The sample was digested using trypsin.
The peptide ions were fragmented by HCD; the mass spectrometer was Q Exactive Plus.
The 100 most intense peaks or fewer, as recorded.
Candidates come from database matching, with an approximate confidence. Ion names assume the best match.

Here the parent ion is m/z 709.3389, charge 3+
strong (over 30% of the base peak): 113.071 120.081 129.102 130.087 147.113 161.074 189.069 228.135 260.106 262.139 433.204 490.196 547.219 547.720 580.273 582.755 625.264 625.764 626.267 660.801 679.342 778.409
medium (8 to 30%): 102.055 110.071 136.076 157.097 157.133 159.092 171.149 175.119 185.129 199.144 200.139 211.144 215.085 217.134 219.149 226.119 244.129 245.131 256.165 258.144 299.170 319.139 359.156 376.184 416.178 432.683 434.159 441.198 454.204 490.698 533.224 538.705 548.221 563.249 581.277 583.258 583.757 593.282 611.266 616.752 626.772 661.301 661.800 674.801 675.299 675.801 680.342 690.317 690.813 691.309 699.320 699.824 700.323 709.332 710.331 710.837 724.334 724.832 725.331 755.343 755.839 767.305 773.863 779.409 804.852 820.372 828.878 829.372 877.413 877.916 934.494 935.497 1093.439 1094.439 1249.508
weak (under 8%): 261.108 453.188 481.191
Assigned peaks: 147.113 y(1) +K, 262.139 y(2) +D, 376.184 y(3) +N, 433.204 y(4) +G, 580.273 y(5) +F, 679.342 y(6) +V, 778.409 y(7) +V, 934.494 y(9) +GV, 877.413 y(16)^2+, 189.069 b(2) +GM, 260.106 b(3) +A, 1093.439 b(10), 129.102 y(1)-H2O, 130.087 y(1)-NH3, 244.129 y(2)-H2O, 359.156 y(3)-NH3, 416.178 y(4)-NH3, 563.249 y(5)-NH3, 161.074 a(2), 157.097 int. VG, 157.133 int. AL-CO, 171.149 int. VV-CO, 185.129 int. AL, 199.144 int. VV, 200.139 int. LN-CO, 228.135 int. LN, 256.165 int. VGV, 299.170 int. ALN, 319.139 int. FGN, 120.081 F immonium, 261.108 b(3) iso1, 581.277 y(5) iso1, 680.342 y(6) iso1, 779.409 y(7) iso1, 877.916 y(16)^2+ iso1, 935.497 y(9) iso1, 1094.439 b(10) iso1
Candidate: GMALNLEPDNVGVVVFGNDK + a potassium ion in place of a proton (+37.956 Da) (site open)
Probability correct: 90%